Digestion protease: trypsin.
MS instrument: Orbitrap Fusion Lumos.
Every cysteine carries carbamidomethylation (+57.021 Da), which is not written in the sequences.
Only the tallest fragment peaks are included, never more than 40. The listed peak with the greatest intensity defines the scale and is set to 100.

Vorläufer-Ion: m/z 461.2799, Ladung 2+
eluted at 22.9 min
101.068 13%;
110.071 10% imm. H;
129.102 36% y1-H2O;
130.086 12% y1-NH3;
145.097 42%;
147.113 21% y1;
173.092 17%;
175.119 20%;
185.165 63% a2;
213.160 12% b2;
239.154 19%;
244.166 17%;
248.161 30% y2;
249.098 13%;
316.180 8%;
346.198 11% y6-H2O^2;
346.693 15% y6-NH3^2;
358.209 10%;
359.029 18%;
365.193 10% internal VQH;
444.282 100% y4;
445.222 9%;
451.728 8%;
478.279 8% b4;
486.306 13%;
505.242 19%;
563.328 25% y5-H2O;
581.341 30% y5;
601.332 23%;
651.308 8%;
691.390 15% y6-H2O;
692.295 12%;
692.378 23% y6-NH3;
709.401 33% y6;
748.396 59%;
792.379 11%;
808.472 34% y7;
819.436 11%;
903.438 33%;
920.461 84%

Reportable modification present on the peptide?
No modification to report.

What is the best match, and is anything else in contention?
1) LVQHPVTK | 99%
Apparently also in the isolation window: TAFDKNPK, 2+, precursor 460.75. Ions: b2 (173.092), y2 (244.166), y3 (358.209), y4 (486.306), y5 (601.332), y6 (748.396), y7 (819.436)